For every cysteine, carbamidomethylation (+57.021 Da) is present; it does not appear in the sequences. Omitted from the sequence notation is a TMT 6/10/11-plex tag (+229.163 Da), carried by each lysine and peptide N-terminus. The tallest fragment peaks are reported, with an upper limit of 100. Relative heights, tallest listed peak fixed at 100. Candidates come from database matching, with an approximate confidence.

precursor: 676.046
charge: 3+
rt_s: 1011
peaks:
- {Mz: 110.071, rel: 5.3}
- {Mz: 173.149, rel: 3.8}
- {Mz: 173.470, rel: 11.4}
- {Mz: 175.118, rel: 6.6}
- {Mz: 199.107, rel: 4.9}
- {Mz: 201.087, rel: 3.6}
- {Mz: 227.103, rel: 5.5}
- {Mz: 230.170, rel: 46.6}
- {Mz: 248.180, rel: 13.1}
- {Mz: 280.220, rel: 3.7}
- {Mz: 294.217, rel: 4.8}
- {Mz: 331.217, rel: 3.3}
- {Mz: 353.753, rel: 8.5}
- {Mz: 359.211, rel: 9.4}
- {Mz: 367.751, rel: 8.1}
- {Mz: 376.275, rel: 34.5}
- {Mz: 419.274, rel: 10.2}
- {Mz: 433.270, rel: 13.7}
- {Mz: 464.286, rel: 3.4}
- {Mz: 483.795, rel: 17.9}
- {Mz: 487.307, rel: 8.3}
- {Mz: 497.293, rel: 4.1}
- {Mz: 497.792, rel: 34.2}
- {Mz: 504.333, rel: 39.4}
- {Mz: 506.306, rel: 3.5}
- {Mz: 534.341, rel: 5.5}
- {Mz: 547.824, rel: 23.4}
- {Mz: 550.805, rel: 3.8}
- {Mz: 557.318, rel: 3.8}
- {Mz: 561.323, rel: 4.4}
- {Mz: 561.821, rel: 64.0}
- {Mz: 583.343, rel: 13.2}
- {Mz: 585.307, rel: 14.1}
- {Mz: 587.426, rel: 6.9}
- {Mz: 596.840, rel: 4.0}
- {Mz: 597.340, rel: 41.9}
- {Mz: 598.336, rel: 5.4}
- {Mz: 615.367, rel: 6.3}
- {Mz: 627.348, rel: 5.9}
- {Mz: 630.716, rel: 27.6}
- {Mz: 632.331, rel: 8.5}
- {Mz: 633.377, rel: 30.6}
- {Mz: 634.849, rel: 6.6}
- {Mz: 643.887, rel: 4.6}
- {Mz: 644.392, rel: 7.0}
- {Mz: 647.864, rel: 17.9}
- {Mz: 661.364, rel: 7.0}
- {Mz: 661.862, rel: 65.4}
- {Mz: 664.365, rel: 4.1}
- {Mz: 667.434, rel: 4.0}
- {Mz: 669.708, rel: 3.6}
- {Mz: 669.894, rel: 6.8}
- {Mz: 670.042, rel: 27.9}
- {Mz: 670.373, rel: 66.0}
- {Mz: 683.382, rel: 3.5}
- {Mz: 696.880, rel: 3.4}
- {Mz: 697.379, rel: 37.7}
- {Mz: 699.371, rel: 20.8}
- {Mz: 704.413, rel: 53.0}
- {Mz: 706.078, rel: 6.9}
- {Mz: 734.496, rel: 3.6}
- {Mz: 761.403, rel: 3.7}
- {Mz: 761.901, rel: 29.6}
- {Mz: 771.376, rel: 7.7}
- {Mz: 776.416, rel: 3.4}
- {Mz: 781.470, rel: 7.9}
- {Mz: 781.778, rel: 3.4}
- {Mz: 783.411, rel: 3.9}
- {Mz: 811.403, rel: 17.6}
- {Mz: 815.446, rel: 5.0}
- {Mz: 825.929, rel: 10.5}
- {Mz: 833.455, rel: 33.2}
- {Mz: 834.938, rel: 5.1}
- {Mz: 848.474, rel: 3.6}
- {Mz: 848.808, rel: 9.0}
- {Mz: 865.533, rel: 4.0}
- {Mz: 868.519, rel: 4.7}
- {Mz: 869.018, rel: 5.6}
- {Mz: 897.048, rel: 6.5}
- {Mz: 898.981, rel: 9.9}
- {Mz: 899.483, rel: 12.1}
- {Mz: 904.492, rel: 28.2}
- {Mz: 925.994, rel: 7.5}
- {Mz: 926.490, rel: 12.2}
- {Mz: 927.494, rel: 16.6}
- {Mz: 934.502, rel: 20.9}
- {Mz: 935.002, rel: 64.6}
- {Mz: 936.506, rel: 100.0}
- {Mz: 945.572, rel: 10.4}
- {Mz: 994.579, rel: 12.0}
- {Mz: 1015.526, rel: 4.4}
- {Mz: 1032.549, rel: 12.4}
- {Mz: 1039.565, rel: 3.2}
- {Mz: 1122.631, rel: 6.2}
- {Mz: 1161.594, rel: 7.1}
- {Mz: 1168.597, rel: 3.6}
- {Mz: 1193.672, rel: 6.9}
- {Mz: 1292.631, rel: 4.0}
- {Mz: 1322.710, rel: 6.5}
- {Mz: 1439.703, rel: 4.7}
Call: KFMEQAEAEQK (prob. 0.99)
PTMs: only the fixed ones; Elemental formula: C81[13C]12H151N18[15N]3O26S; Calculated mass: 2025.1173 Da; Intensity explained: 53%; Backbone bonds with an ion: 10 of 10; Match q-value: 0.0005; Protein match: ATP synthase subunit K, mitochondrial (CTHT_0036790, G0S7L8); Species: Chaetomium thermophilum; Precursor neutral mass: 2025.116 Da
Ions assigned:
201.09,internal-AE
230.17,cleaved tag
294.22,b1^2+
367.75,b2^2+
376.28,y1
433.27,b3^2+
487.31,y2-NH3
497.79,b4^2+
504.33,y2
561.82,b5^2+
587.43,b1
597.34,b6^2+
615.37,y3-H2O
633.38,y3
661.86,b7^2+
670.04,precursor-H2O^3+
670.37,precursor-NH3^3+
697.38,b8^2+
704.41,y4
734.50,b2
761.90,b9^2+
815.45,y5-H2O
825.93,b10^2+
833.46,y5
865.53,b3
904.49,y6
994.58,b4
1015.53,y7-NH3
1032.55,y7
1122.63,b5
1161.59,y8
1193.67,b6
1292.63,y9
1322.71,b7
1439.70,y10

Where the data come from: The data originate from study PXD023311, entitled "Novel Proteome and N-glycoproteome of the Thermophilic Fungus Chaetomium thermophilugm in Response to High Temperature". Species of origin: Thermochaetoides thermophila. Sample details: strain: CGMCC 3.17990; material: mycelium; medium: CCM medium; time: 3 days growth; temperature: 30, 50 and 55 °C mixed in one TMT set; fraction: 16. Proteins were cut into peptides with trypsin. The fragmentation method was HCD, and the measurements were made on Q Exactive Plus.